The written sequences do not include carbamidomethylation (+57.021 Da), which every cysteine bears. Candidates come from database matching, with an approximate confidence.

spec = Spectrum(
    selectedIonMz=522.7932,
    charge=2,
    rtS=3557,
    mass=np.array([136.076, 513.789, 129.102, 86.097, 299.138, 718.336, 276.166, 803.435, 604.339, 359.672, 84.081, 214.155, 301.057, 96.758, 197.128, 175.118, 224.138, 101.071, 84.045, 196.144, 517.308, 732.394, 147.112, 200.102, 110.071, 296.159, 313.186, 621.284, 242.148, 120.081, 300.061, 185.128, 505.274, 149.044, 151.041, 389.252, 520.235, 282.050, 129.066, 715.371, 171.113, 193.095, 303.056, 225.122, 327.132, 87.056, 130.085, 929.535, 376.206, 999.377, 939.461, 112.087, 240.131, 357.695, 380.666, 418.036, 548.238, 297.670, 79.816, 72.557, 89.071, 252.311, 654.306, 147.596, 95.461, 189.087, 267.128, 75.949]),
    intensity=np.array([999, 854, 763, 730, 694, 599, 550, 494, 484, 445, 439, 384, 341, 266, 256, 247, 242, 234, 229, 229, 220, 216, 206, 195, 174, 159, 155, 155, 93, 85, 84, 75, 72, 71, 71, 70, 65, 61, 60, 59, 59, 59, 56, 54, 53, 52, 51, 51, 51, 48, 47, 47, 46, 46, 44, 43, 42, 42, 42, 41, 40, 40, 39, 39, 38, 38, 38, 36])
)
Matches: {"QLAQSGAITR": 0.99}
Modifications: none
Elemental formula: C43H77N15O15
Precursor error: -0.5 ppm
Bond coverage: 7 of 9
Source protein: glutathione transferase (TRIADDRAFT_63817, B3RU76)
Location: 60-69
Identified fragments:
84.045 → immonium Q-NH3
86.097 → immonium L/I
101.071 → a1
112.087 → immonium R-NH3
129.066 → GA internal
175.118 → y1
185.128 → LA internal
200.102 → AQ internal
214.155 → a2
224.138 → b2-H2O
225.122 → b2-NH3
242.148 → b2
276.166 → y2
296.159 → b3-NH3
313.186 → b3
357.695 → y7-H2O++
389.252 → y3
513.789 → prec-H2O++
517.308 → y5
604.339 → y6
715.371 → y7-NH3
732.394 → y7
803.435 → y8

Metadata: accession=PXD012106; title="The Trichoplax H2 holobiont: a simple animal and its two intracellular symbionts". Species of origin: Trichoplax sp. H2. Sample conditions: material: whole animals. The enzyme used for digestion was trypsin. Acquisition details: instrument Q Exactive, fragmentation HCD.